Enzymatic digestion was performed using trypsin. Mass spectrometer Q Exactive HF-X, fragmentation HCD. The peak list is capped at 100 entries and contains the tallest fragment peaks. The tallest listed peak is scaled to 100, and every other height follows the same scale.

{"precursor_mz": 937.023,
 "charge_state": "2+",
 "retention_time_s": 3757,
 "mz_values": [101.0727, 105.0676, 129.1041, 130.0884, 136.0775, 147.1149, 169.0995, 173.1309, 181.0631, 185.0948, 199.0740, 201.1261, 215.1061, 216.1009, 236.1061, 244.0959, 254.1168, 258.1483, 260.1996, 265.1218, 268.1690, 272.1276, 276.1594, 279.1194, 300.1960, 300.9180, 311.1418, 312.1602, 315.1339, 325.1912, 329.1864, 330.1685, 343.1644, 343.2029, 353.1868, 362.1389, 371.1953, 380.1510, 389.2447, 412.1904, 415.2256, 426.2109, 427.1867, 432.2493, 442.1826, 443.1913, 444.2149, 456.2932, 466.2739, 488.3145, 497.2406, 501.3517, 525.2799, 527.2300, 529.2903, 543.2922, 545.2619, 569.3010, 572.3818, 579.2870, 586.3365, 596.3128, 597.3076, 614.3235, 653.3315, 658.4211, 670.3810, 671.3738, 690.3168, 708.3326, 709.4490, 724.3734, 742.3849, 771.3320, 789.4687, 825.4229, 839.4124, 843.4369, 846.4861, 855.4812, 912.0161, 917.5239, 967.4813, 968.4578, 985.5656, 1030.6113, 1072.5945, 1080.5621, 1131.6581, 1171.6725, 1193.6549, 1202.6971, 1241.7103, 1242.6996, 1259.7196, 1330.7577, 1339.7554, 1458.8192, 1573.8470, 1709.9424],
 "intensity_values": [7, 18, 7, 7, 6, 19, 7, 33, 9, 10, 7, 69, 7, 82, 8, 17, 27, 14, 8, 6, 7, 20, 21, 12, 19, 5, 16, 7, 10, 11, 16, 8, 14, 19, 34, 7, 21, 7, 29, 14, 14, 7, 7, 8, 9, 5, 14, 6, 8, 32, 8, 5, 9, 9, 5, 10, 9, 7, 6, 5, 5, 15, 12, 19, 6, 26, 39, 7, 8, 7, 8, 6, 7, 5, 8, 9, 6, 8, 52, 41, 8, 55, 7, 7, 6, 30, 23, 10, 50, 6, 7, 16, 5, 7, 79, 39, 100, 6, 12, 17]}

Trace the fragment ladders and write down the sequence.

The precursor is at m/z 937.023, its charge is 2+, and its neutral mass is 1872.031 Da.

y ladder from the C-terminus, baseline water + proton = 19.018:
y1 147.1149: +128.0971 = K
y2 276.1594: +129.0445 = E
y3 389.2447: +113.0853 = L/I
y4 488.3145: +99.0698 = V
y6 658.4211: +170.1066 = a gap that could be A + V, or G + L/I
y7 789.4687: +131.0476 = M
y8 846.4861: +57.0174 = G
y9 917.5239: +71.0378 = A
y10 1030.6113: +113.0874 = L/I
y11 1131.6581: +101.0468 = T
y12 1202.6971: +71.0390 = A
y13 1259.7196: +57.0225 = G
y14 1330.7577: +71.0381 = A
y15 1458.8192: +128.0615 = Q
y16 1573.8470: +115.0278 = D
From the final y ion to the full peptide (MH+): 299.19 = residues left unassigned

b series, N-terminal end first, starting from the mass of a proton (1.007):
b2 201.1261: +200.1188 = a gap that could be L/I + S, or T + V
b3 300.1960: +99.0699 = V
b4 415.2256: +115.0296 = D
b6 614.3235: +199.0979 = a gap that could be A + Q
b(n) 742.3849: +128.0614 = a gap that could be Q, or A + G
b(n) 843.4369: +101.0520 = T

Sequence with mass gaps: <200.1188>VDQAGATLAGM<170.1066>VLEK. I and L are not distinguished.

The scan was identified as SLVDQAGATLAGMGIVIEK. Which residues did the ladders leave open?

Gap 200.1188 -> SL (200.116)
Gap 170.1066 -> GI (170.106)
Its calculated mass is 1872.003 Da, and the precursor gives 1872.031.

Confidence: 0.99
Identified fragments:
y1 +K 147.1149
y2 +E 276.1594
y3 +I 389.2447
y4 +V 488.3145
y6 +GI 658.4211
y7 +M 789.4687
y8 +G 846.4861
y9 +A 917.5239
y10 +L 1030.6113
y11 +T 1131.6581
y12 +A 1202.6971
y13 +G 1259.7196
y14 +A 1330.7577
y15 +Q 1458.8192
y16 +D 1573.8470
b2 +SL 201.1261
b3 +V 300.1960
b4 +D 415.2256
b6 +QA 614.3235
b8 +GA 742.3849
b9 +T 843.4369
y1-H2O 129.1041
y1-NH3 130.0884
y2-H2O 258.1483
y13-H2O 1241.7103
y13-NH3 1242.6996
b6-H2O 596.3128
b7-H2O 653.3315
b8-H2O 724.3734
b9-H2O 825.4229
a2 173.1309
internal VD 215.1061
internal DQ 244.0959
internal DQA 315.1339
internal VDQ 343.1644
internal GATL 343.2029
Imm-Q 101.0727
Probably co-isolated: SQLDTYFMLPSSVPAVSFEHAGAILK/3 at m/z 936.83, with b2 216.1009, y2 260.1996, b3 329.1864, b4 444.2149, b5 545.2619, y6 572.3818, b6 708.3326, y7 709.4490, y9 985.5656, y10 1072.5945, y13 1339.7554, y17 1709.9424